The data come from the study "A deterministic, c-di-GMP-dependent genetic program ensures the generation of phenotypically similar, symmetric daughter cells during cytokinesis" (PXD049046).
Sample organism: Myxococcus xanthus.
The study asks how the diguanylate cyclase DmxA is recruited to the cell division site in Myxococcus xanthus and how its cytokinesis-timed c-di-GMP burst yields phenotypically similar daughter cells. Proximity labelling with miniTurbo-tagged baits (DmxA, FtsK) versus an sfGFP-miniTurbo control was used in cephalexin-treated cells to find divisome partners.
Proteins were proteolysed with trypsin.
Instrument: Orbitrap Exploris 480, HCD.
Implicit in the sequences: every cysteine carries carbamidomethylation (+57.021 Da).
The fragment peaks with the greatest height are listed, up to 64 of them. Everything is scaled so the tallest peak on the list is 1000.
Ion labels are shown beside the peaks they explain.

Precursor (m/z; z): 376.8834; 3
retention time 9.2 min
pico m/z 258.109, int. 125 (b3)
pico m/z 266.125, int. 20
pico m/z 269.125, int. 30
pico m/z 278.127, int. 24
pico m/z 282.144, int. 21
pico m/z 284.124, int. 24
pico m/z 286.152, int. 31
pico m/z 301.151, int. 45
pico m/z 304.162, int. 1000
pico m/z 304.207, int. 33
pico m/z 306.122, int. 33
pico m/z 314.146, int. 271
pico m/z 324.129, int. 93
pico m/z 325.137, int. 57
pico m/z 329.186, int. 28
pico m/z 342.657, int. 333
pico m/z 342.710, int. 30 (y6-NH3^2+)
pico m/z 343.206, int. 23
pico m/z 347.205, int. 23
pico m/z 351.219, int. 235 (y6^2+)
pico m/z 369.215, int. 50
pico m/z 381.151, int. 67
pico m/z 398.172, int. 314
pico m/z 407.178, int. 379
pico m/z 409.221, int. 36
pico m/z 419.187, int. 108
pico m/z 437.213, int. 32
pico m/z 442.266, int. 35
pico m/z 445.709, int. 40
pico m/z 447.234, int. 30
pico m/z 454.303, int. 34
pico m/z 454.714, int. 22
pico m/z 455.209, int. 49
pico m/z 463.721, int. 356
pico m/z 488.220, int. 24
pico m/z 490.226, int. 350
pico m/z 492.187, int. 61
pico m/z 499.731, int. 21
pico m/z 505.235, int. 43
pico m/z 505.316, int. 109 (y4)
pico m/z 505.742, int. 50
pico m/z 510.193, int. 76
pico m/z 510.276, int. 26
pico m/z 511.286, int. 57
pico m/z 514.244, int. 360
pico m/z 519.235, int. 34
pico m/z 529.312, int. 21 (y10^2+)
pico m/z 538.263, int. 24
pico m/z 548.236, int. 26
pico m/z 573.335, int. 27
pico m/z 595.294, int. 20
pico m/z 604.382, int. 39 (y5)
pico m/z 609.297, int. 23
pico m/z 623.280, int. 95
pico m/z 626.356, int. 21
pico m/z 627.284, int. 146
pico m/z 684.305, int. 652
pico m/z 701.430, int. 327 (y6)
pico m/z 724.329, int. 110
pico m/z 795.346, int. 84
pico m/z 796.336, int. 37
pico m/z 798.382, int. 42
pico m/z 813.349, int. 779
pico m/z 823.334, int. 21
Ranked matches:
  AGEAVPVTTRK: 90%
Modifications: none
Formula: C48H85N15O16
Theoretical neutral mass: 1127.6299 Da
Intensity explained: 11%
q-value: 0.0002
Precursor neutral mass: 1127.628 Da
Stretches of unproven order: G2-E3, A4-V5, T8-K11
Probable second peptide in the scan: VTQLHEDER (3+, m/z 376.19): y2 304.162, b3 329.186, y3 419.187, b4 442.266, y4 548.236, y6 798.382